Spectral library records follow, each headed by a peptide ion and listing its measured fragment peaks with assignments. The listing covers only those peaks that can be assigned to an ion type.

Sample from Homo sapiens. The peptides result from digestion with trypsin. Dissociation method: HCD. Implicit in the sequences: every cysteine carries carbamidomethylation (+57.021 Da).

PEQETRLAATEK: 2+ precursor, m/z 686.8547
101.070:121 imm Q
102.054:139 imm E
129.102:524 y1-H2O
130.086:454 y1-NH3
147.113:999 y1
199.108:790 a2
227.103:853 b2
258.107:83 internal-EQ
258.144:478 y2-H2O
276.155:580 y2
355.160:358 b3
377.201:489 y3
430.235:111 y4-H2O
448.237:344 y4
484.205:111 b4
498.765:107 b9 2+
519.281:172 y5
549.288:133 b10 2+
573.817:203 y10 2+
585.251:69 b5
604.803:77 b11-H2O 2+
613.811:106 b11 2+
632.374:108 y6
677.849:437 p-H2O 2+
741.364:151 b6
788.471:80 y7
925.477:339 b8
996.509:543 b9
1000.548:143 y9-H2O
1018.545:320 y9
1097.557:514 b10
1146.611:650 y10
1226.605:790 b11
1275.654:536 y11
Reliability: 0.99